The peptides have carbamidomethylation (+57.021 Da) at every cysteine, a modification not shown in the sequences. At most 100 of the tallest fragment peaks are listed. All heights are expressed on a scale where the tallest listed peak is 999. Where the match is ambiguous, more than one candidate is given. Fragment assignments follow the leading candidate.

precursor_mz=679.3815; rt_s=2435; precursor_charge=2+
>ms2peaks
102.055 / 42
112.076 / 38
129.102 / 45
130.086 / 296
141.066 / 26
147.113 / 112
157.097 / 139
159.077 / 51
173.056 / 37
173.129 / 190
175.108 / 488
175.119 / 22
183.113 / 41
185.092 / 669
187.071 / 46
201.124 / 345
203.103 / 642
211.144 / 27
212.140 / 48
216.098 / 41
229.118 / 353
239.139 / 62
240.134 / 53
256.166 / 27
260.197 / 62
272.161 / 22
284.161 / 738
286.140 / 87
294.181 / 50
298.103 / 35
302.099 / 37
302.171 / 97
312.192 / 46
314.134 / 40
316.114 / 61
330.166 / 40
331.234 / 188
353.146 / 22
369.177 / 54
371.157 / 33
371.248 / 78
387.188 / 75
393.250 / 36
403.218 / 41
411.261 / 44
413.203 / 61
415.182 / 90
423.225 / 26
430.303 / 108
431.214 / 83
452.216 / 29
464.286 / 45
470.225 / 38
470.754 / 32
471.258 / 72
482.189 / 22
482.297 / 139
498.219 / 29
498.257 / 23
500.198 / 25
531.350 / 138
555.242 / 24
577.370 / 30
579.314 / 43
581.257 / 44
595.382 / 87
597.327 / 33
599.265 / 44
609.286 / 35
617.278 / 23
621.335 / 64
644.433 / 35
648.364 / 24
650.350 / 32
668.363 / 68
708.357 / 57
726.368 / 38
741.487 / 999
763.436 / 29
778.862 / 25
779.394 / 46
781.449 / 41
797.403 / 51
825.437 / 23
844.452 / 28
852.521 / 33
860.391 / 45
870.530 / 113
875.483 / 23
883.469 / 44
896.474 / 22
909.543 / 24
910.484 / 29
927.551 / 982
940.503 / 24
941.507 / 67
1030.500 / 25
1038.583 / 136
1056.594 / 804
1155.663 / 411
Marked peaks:
m/z 102.055: E immonium
m/z 129.102: y1-H2O
m/z 130.086: y1-NH3
m/z 147.113: y1
m/z 159.077: int. EG-CO
m/z 173.129: int. TV-CO
m/z 175.108: a2
m/z 183.113: int. TV-H2O
m/z 185.092: b2-H2O
m/z 187.071: int. EG
m/z 201.124: int. TV
m/z 203.103: b2
m/z 211.144: int. PL
m/z 229.118: int. VE
m/z 260.197: y2
m/z 272.161: int. TVA
m/z 284.161: b3-H2O
m/z 286.140: int. VEG
m/z 294.181: int. PLT-H2O
m/z 298.103: int. EGE-H2O
m/z 302.171: b3
m/z 312.192: int. PLT
m/z 316.114: int. EGE
m/z 330.166: int. TVE
m/z 331.234: y3
m/z 371.248: y7 2+
m/z 387.188: int. TVEG
m/z 403.218: a4
m/z 411.261: int. PLTV
m/z 413.203: b4-H2O
m/z 430.303: y4
m/z 431.214: b4
m/z 470.225: b5-H2O
m/z 482.297: int. PLTVA
m/z 531.350: y5
m/z 595.382: int. PLTVAI
m/z 599.265: b6-H2O
m/z 617.278: b6
m/z 644.433: y6
m/z 741.487: y7
m/z 852.521: y8-H2O
m/z 870.530: y8
m/z 909.543: y9-H2O
m/z 927.551: y9
m/z 1038.583: y10-H2O
m/z 1056.594: y10
m/z 1155.663: y11
Possible sequences:
- TTVEGEPLTVAIK - 99%
PTMs: none | Molecular formula: C60H104N14O21 | Protein's organism: Synechocystis sp. | Observed mass: 1356.748 Da
Apparently also in the isolation window: GDELPPGANMVVR, 2+, precursor 677.84. Ions: b2 173.056, y1 175.119, b3 302.099, b4 415.182, b6 609.286, y9 940.503

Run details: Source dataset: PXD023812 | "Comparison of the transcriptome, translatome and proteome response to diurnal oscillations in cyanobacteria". Sample from Synechocystis sp. PCC 6803 substr. GT-I. Sample details: strain: PCC 6803 substrain GT-I; material: cells; medium: BG-11; setting: turbidostat photobioreactor, artificial day-night light regime, 7% CO2. Enzyme: trypsin. For these measurements the instrument was Q Exactive HF and fragmentation was done by HCD.